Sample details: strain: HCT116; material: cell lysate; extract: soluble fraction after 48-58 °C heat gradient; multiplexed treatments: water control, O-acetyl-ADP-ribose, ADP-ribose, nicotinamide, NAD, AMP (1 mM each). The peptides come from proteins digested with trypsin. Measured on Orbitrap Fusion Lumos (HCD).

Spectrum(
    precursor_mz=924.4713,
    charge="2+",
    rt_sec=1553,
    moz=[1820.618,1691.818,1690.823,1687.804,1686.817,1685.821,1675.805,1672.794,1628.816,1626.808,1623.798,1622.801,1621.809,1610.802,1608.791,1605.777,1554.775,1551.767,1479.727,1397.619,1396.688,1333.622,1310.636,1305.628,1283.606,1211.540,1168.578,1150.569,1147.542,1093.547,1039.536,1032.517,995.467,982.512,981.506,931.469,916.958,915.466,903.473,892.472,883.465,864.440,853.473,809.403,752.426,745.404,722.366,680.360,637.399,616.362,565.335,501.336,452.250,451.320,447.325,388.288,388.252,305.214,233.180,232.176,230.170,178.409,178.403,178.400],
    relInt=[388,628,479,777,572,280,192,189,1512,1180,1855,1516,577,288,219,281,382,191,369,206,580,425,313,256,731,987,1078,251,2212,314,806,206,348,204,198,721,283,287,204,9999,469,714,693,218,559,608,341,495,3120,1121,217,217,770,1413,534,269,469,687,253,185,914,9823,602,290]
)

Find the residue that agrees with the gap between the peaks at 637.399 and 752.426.
The match is aspartate (D): gap 115.027, residue mass 115.027.

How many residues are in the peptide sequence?
Length: 10 residues.

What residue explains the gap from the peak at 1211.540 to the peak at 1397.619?
Delta = 186.079; match: tryptophan (W) (residue mass 186.079).

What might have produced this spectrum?
[+304.2071]-M[+15.9949]IDEGETDWK[+304.2071]
Posterior probability: 99%

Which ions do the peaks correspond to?
305.214,intact tag
451.320,y1
452.250,b1
501.336,b2-CH4SO
565.335,b2
616.362,b3-CH4SO
637.399,y2
680.360,b3
745.404,b4-CH4SO
752.426,y3
809.403,b4
853.473,y4
892.472,precursor-CH4SO^2+
915.466,precursor-H2O^2+
931.469,b6-CH4SO
982.512,y5
995.467,b6
1032.517,b7-CH4SO
1039.536,y6
1147.542,b8-CH4SO
1150.569,y7-H2O
1168.578,y7
1211.540,b8
1283.606,y8
1333.622,b9-CH4SO
1396.688,y9
1397.619,b9

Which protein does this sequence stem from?
Inorganic pyrophosphatase (PPA1, Q15181), residues 146 to 155.